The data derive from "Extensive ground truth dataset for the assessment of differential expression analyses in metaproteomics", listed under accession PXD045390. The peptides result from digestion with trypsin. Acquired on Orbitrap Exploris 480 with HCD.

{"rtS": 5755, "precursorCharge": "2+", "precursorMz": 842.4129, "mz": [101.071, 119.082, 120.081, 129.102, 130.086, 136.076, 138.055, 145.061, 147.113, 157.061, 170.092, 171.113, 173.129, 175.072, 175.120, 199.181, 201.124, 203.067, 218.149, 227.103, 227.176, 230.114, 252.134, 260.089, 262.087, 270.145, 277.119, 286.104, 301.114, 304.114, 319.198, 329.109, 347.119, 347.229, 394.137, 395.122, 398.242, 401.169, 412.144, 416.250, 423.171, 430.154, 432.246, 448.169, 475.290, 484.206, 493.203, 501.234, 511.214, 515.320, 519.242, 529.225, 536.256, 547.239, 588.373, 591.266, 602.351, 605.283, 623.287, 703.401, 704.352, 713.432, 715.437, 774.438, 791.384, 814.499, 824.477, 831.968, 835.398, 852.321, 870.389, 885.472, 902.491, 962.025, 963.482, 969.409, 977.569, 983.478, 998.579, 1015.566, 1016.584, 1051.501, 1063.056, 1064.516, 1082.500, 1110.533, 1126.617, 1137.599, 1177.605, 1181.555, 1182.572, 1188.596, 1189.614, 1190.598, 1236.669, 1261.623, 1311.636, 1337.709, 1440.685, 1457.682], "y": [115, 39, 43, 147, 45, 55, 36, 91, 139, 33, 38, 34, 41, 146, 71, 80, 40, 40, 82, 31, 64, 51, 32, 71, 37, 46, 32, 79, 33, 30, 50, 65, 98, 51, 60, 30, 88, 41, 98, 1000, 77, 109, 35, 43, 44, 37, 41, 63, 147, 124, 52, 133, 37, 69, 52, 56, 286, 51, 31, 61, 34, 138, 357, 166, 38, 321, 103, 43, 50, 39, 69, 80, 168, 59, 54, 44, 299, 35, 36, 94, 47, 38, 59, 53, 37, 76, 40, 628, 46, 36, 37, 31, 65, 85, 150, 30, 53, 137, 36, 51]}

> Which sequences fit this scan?
SGN[Deamidated]STVC[Carbamidomethyl]YVLSVPTAK [confident]

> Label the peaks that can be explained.
y1 at 147.113; y2 at 218.149; y3 at 319.198; y4 at 416.250; y5 at 515.320; y6 at 602.351; y7 at 715.437; y8 at 814.499; y9 at 977.569; y10 at 1137.599; y11 at 1236.669; y12 at 1337.709; b2 at 145.061; b3 at 260.089; b4 at 347.119; b5 at 448.169; b6 at 547.239; b9 at 969.409; b10 at 1082.500; y1-H2O at 129.102; y1-NH3 at 130.086; y2-NH3 at 201.124; y4-H2O at 398.242; y13-NH3^2 at 704.352; b4-H2O at 329.109; b5-H2O at 430.154; b6-H2O at 529.225; b8-H2O at 852.321; a6 at 519.242; int(N[Deamidated]S-CO) at 175.072; int(N[Deamidated]S) at 203.067; int(PTA-H2O) at 252.134; int(PTA) at 270.145; int(N[Deamidated]ST-H2O) at 286.104; int(N[Deamidated]ST) at 304.114; int(VC[Carbamidomethyl]Y) at 423.171; int(C[Carbamidomethyl]YVL) at 536.256; Y immonium at 136.076

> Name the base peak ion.
That's y4 at m/z 416.250, in other words the last 4 residues (PTAK), charge 1+.

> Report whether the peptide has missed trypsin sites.
None.